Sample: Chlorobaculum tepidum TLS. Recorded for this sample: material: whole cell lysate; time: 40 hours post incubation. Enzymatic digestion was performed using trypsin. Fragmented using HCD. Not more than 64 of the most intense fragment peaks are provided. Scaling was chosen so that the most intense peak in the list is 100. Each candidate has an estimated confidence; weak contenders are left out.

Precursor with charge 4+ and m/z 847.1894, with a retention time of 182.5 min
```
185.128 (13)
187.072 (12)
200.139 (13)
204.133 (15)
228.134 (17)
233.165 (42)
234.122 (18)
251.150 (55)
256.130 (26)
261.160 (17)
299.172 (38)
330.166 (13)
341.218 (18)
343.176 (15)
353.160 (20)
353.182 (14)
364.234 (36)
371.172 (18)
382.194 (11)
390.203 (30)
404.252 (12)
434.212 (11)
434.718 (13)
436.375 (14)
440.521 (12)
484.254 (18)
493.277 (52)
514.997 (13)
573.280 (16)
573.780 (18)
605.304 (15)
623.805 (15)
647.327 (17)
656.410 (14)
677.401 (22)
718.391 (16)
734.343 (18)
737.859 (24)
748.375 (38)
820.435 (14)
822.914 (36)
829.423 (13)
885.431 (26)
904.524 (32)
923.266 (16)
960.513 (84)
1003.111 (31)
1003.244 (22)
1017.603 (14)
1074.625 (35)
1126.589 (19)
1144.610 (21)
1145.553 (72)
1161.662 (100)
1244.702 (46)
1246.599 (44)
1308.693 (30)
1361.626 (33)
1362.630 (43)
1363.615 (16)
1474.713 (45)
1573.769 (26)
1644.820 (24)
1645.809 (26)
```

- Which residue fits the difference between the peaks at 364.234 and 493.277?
  The distance between the peaks is 129.043, which fits the residue mass of glutamate (E), 129.043.

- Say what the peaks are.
  960.513 is b9; 1145.553 is y9; 251.150 is b2; 493.277 is b4; 1474.713 is y12; 1246.599 is y10; 1362.630 is y11 M+1; 299.172 is int. LAN; 748.375 is y6; 364.234 is b3; 822.914 is y14++; 1361.626 is y11; 1573.769 is y13; 885.431 is y7; 737.859 is y12++; 1644.820 is y14; 1144.610 is b11; 353.160 is int. PSW-H2O; 1126.589 is b11-H2O; 371.172 is int. PSW; 484.254 is int. IPSW; 573.780 is y9++ M+1; 647.327 is y5; 228.134 is int. NI; 718.391 is b7; 573.280 is y9++; 623.805 is y10++; 829.423 is b8-H2O; 330.166 is int. IDT; 200.139 is int. NI-CO; 185.128 is int. LA; 187.072 is int. GE; 434.212 is y7-H2O++

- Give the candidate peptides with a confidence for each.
  LHIEPAGEIPSWLANIAVIDTPYHTLNNMR (prob. 0.99)
Probable co-eluting peptide: VSSIM(+15.99)SGLNIFELLR [z=2] - 677.401 is y5; 904.524 is y7; 1017.603 is y8; 1074.625 is y9; 1161.662 is y10; 1308.693 is y11